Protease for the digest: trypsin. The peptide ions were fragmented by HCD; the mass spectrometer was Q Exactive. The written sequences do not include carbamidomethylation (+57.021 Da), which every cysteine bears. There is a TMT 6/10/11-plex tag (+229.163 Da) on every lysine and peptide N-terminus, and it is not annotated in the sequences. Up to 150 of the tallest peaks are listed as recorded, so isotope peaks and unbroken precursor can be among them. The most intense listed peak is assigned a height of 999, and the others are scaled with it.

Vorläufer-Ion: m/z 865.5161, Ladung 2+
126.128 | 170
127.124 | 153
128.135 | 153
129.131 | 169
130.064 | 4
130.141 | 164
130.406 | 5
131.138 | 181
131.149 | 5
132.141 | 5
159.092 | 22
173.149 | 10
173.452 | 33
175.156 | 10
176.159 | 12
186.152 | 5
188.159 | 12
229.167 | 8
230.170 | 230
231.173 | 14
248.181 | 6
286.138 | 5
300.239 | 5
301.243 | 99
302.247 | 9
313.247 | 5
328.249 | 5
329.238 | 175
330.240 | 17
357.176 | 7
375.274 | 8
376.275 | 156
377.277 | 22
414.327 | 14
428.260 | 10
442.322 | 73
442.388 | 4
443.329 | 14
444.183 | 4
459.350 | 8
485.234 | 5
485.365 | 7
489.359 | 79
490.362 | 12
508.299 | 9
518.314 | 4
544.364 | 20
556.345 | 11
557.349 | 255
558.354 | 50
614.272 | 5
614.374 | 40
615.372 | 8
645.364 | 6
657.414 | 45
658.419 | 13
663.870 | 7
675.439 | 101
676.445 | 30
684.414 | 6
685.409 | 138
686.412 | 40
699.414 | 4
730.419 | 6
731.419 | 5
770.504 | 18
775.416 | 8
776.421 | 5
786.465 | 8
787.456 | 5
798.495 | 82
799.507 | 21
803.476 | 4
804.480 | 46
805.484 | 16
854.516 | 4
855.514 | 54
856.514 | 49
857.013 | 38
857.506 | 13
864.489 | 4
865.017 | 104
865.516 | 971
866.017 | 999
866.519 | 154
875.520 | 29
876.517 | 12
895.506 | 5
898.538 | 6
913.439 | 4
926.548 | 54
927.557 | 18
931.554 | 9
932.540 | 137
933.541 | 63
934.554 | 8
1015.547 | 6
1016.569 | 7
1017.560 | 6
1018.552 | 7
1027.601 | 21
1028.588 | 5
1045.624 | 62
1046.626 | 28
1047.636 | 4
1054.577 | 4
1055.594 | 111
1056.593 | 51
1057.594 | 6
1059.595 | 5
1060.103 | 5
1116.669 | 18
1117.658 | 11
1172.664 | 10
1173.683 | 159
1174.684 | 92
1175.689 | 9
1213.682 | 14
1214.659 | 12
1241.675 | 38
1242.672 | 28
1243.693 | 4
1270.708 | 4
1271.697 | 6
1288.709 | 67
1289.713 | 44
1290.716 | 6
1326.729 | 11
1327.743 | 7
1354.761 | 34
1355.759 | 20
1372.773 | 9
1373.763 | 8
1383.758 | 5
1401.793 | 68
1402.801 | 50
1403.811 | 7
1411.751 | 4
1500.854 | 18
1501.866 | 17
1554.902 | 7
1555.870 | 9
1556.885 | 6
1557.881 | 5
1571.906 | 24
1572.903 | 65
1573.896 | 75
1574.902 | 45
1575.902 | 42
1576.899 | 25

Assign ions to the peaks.
126.13 = reporter ion | 127.12 = reporter ion | 128.14 = reporter ion | 129.13 = reporter ion | 130.14 = reporter ion | 131.14 = reporter ion | 131.15 = reporter ion | 132.14 = reporter ion 13C | 159.09 = imm. W | 230.17 = tag ion | 231.17 = tag ion 13C | 286.14 = IDG internal | 301.24 = a1 | 302.25 = a1 13C | 329.24 = b1 | 330.24 = b1 13C | 357.18 = IDGA internal | 376.28 = y1 | 377.28 = y1 13C | 414.33 = a2 | 442.32 = b2 | 443.33 = b2 13C | 489.36 = y2 | 490.36 = y2 13C | 557.35 = b3 | 558.35 = b3 13C | 614.37 = b4 | 615.37 = b4 13C | 657.41 = a5 | 658.42 = a5 13C | 675.44 = y3 | 676.45 = y3 13C | 685.41 = b5 | 686.41 = b5 13C | 786.47 = y4-H2O | 787.46 = y4-NH3 | 798.50 = b6 | 804.48 = y4 | 805.48 = y4 13C | 855.51 = b7 | 856.51 = b7 13C | 865.52 = precursor++ | 866.02 = precursor++ 13C | 866.52 = precursor++ 13C2 | 875.52 = y5 | 876.52 = y5 13C | 926.55 = b8 | 927.56 = b8 13C | 932.54 = y6 | 933.54 = y6 13C | 1027.60 = a9 | 1045.62 = y7 | 1046.63 = y7 13C | 1047.64 = y7 13C2 | 1055.59 = b9 | 1056.59 = b9 13C | 1057.59 = b9 13C2 | 1116.67 = y8 | 1173.68 = y9 | 1174.68 = y9 13C | 1175.69 = y9 13C2 | 1213.68 = a10 | 1241.68 = b10 | 1242.67 = b10 13C | 1270.71 = y10-H2O | 1288.71 = y10 | 1289.71 = y10 13C | 1290.72 = y10 13C2 | 1354.76 = b11 | 1355.76 = b11 13C | 1401.79 = y11 | 1402.80 = y11 13C | 1403.81 = y11 13C2

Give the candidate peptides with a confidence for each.
VIDGAIGAEWLK [very strong]